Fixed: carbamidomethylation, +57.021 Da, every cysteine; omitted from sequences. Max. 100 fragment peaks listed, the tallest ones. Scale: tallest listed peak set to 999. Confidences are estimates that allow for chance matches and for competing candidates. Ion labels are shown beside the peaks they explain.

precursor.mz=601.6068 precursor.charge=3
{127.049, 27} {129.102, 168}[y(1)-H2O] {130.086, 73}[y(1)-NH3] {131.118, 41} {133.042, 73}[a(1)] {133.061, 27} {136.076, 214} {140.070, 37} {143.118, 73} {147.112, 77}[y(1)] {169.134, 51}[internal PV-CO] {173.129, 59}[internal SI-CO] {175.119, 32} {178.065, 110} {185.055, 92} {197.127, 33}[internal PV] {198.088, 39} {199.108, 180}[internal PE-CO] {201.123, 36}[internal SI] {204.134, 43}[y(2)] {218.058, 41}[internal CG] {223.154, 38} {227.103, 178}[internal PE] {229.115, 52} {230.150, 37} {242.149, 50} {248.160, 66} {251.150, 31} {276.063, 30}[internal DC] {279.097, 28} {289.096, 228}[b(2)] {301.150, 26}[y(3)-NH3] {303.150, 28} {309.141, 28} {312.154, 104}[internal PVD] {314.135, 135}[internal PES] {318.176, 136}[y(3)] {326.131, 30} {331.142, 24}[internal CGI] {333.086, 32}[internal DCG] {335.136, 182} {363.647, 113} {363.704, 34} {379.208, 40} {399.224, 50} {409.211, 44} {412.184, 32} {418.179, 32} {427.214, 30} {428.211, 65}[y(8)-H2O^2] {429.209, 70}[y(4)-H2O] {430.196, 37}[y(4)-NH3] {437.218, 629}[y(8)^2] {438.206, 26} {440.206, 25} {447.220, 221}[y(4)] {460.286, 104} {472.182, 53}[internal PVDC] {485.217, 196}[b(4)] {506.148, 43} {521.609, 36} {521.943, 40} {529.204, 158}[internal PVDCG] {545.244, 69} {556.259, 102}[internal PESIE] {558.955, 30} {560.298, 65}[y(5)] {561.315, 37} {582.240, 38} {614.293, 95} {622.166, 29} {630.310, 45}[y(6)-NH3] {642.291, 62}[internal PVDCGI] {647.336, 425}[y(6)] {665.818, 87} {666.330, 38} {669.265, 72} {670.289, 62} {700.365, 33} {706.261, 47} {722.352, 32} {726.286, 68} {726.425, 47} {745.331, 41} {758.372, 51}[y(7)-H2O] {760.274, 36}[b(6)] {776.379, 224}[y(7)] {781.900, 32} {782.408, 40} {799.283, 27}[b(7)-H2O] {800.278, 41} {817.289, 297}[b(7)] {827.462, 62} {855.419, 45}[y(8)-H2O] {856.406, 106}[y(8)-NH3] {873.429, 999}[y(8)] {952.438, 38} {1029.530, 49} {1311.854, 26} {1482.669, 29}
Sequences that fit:
  CQPVDCGIPESIENGK - very strong, 99%
Elemental formula: C73H119N21O28S2
Monoisotopic mass: 1801.7975 Da
Precursor error: +0.6 ppm
Matched intensity: 65%
Backbone bonds with an ion: 12 of 15
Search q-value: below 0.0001
Measured neutral mass: 1801.799 Da
Order taken from the database: C1-Q2, P3-V4, D5-C6

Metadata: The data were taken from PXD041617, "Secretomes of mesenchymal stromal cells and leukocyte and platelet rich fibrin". The origin of the sample is Homo sapiens. Sample details: material: L-PRF conditioned medium; extract: conditioned medium, 3 kDa ultrafiltration. The proteins had been digested by trypsin. MS2 spectra: HCD, acquired on LTQ Orbitrap Elite.